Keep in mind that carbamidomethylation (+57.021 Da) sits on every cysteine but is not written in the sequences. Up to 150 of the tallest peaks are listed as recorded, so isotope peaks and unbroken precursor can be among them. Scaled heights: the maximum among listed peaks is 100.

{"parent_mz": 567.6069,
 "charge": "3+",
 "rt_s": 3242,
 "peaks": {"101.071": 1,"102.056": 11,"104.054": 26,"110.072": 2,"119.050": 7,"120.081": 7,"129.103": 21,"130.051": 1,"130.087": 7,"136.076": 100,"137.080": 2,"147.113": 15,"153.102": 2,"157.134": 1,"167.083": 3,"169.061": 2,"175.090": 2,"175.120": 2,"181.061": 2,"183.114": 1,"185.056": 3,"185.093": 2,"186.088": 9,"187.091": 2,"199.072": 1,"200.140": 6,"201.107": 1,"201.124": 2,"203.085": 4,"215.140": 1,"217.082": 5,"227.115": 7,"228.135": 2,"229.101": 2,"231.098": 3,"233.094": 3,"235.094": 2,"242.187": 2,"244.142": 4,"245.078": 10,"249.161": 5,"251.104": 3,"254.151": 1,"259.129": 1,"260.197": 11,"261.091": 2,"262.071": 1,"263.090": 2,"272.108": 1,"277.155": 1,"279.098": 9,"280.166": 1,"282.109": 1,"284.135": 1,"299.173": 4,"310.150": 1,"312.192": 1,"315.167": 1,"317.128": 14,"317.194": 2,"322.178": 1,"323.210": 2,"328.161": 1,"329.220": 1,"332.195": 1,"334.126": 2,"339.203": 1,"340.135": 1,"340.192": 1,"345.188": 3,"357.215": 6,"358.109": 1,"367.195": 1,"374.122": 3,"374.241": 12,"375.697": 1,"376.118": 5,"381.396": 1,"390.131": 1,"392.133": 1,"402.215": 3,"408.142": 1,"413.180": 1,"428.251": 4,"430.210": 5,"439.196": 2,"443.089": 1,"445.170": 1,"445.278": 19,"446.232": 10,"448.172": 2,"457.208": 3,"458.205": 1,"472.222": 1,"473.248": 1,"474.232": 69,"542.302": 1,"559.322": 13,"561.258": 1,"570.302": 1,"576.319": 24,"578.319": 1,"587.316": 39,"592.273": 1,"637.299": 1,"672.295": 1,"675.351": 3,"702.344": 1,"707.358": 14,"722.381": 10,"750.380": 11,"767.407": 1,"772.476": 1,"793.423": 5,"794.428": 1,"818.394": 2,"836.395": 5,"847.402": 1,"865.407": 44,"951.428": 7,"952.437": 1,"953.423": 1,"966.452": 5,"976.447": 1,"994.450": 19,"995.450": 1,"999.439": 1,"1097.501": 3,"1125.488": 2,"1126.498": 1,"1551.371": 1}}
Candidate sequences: {"SRTEIYDEMMANLK": "near certain"}
Molecular formula: C71H117N19O25S2; Calculated mass: 1699.7909 Da; Precursor error: +4.7 ppm; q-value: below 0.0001; Observed mass: 1699.799 Da; Residues whose order the peaks leave open: S1-R2
Identified fragments:
- y1, 147.113
- y2, 260.197
- y3, 374.241
- y4, 445.278
- y5, 576.319
- y6, 707.358
- y7, 836.395
- y8, 951.428
- b2, 244.142
- b3, 345.188
- b4, 474.232
- b5, 587.316
- b6, 750.380
- b6^2, 375.697
- b7, 865.407
- b8, 994.450
- b9, 1125.488
- y1-H2O, 129.103
- y1-NH3, 130.087
- y2-H2O, 242.187
- y3-NH3, 357.215
- y4-NH3, 428.251
- y7-H2O, 818.394
- b2-NH3, 227.115
- b3-NH3, 328.161
- b4-NH3, 457.208
- b7-H2O, 847.402
- b8-H2O, 976.447
- a3, 317.194
- a5, 559.322
- a6, 722.381
- a8, 966.452
- a9, 1097.501
- MA-CO internal, 175.090
- AN internal, 186.088
- NL-CO internal, 200.140
- MA internal, 203.085
- DE-CO internal, 217.082
- NL internal, 228.135
- TE internal, 231.098
- EM-CO internal, 233.094
- MM-CO internal, 235.094
- DE internal, 245.078
- IY-CO internal, 249.161
- YD-CO internal, 251.104
- EM internal, 261.091
- MM internal, 263.090
- IY internal, 277.155
- YD internal, 279.098
- ANL internal, 299.173
- MAN internal, 317.128
- MMA internal, 334.126
- DEM-H2O internal, 358.109
- EMM-H2O internal, 374.122
- DEM internal, 376.118
- YDE-H2O internal, 390.131
- EMM internal, 392.133
- YDE internal, 408.142
- MANL internal, 430.210
- MMAN internal, 448.172
- Imm-E, 102.056
- Imm-M, 104.054
- Imm-Y, 136.076
- Imm-Y isotope, 137.080
- AN internal isotope, 187.091
- y8 isotope, 952.437
- b8 isotope, 995.450
- b9 isotope, 1126.498

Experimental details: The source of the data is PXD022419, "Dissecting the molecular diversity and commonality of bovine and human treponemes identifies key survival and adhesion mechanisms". Sample conditions: material: cell pellet. Protease used: trypsin. Spectra from Q Exactive.